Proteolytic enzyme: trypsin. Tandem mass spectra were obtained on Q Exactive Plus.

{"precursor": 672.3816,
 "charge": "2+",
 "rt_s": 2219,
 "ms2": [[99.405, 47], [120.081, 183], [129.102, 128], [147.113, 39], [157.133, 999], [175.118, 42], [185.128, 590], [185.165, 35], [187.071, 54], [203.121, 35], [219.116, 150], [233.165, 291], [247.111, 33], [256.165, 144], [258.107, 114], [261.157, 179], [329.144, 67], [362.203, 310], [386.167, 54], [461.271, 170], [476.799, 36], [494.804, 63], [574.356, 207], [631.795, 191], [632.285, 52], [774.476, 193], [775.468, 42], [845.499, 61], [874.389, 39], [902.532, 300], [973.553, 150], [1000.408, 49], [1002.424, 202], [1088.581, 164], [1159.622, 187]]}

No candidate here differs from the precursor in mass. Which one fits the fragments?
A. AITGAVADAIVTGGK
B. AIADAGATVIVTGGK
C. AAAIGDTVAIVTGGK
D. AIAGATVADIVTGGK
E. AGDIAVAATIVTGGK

B
The matched b and y ions number 7 for A, 13 for B, 6 for C, 9 for D and 5 for E.

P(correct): 99%
Identified fragments: y1+ = 147.113, y3+ = 261.157, y4+ = 362.203, y5+ = 461.271, y6+ = 574.356, y8+ = 774.476, y9+ = 845.499, y10+ = 902.532, y11+ = 973.553, y12+ = 1088.581, y13+ = 1159.622, b2+ = 185.128, b3+ = 256.165, y1-H2O+ = 129.102, a2+ = 157.133, AD internal = 187.071, ADA internal = 258.107